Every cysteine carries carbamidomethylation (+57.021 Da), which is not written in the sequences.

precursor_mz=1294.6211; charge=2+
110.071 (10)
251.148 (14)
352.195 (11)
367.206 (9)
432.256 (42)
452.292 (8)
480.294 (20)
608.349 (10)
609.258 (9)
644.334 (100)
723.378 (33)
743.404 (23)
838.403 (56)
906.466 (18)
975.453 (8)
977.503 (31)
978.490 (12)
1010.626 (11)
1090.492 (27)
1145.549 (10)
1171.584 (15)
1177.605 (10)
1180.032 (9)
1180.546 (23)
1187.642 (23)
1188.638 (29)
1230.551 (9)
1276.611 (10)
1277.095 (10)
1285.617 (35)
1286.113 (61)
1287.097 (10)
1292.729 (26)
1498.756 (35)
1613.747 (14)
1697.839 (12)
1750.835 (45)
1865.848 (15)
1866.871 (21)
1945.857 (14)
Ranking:
1. KTHIQDN(deam)HDGTYTVAYVPDVTGR, 0.99
PTMs: deamidation on N7 | Monoisotopic mass: 2587.2303 Da | Mass error: -1.0 ppm | Explained intensity: 71% | Bond coverage: 15 of 22 | From protein: Filamin-A (FLNA, P21333)
Peak labels: 644.334 is y6, 1286.113 is p-NH3²⁺, 838.403 is b7, 1750.835 is y16, 432.256 is y4, 1285.617 is p-H2O²⁺, 1498.756 is y14, 723.378 is b6, 977.503 is y9, 1090.492 is b9, 743.404 is y7, 480.294 is b4, 906.466 is y8, 1865.848 is y17, 251.148 is int. HI, 352.195 is int. THI, 110.071 is H immonium, 1177.605 is y11, 608.349 is b5, 367.206 is b3, 1230.551 is y22²⁺, 1180.032 is y21²⁺, 975.453 is b8

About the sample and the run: Sample: Homo sapiens. Sample details: run type: fraction series; strain: MHCC97H; material: cells; health: hepatocellular carcinoma; method: Q Exactive, data-dependent LC-MS/MS. Fragmentation was done with HCD.